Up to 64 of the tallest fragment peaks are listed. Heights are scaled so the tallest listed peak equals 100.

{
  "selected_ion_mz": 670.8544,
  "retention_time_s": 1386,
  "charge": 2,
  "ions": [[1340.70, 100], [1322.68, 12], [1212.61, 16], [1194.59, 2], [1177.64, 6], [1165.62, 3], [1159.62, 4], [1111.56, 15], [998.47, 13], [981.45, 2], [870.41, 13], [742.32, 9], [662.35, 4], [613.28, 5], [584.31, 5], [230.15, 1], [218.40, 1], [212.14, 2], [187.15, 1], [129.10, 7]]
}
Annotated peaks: 613.28 (y5), 742.32 (y6), 870.41 (y7), 998.47 (y8), 1111.56 (y9), 1212.61 (y10), 230.15 (b2), 1159.62 (b10), 981.45 (y8-NH3), 1194.59 (y10-H2O), 212.14 (b2-H2O), 662.35 (parent-NH3++), 1340.70 (parent)
ID: KTIQKEGRMSY
ID confidence: 99%
Formula: C57H97N17O18S
Calculated monoisotopic mass: 1339.6918 Da
Error: +1.8 ppm
Backbone bonds with an ion: 7 of 10
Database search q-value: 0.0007
Observed mass: 1339.694 Da

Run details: Species: Homo sapiens. The peptides went into the measurement without being digested by a protease. Which instrument? orbitrap.